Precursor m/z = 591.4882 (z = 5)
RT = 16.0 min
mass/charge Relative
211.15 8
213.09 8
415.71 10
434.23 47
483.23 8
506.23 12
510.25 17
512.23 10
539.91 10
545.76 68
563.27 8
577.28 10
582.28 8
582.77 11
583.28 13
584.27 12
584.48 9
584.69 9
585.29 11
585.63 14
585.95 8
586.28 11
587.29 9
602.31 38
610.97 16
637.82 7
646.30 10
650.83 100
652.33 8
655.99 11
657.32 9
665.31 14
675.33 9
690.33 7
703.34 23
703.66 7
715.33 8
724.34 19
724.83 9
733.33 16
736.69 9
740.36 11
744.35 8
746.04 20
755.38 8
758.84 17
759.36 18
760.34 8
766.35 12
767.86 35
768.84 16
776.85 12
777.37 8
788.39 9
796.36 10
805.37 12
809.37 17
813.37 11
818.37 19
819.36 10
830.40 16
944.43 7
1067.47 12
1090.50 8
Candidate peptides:
#1 IREEELC(+57.02)HHSSSSTPLAADRESQGEK, 90%
Modifications: carbamidomethylation on C7; Molecular formula: C119H193N39O47S; Theoretical neutral mass: 2952.3632 Da; Share of listed intensity explained: 50%; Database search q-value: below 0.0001; Taxon: Homo sapiens; Order not fixed by the main ion series: I1-E4, L6-C7, H8-S10, A18-K26
What each peak is:
ion	m/z
y9²⁺	510.25
y10	1090.50
y10²⁺	545.76
y11²⁺	602.31
y12²⁺	650.83
y12³⁺	434.23
y15²⁺	788.39
y19³⁺	675.33
y21³⁺	766.35
y22³⁺	809.37
b5	657.32
b10²⁺	646.30
b12²⁺	733.33
b13²⁺	776.85
b15³⁺	584.27
b12-H2O²⁺	724.34
b12-NH3²⁺	724.83
b13-H2O²⁺	767.86
b14-H2O²⁺	818.37
internal-PL	211.15

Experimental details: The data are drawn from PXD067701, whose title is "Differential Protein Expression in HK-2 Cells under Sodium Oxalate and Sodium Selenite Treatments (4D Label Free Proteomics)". The sample is from Homo sapiens. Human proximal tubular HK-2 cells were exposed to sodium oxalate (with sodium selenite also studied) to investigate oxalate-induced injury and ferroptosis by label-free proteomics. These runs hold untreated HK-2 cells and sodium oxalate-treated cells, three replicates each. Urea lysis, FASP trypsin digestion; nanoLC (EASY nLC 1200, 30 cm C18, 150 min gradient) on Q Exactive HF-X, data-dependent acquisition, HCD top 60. The digesting enzyme was trypsin. These are HCD spectra.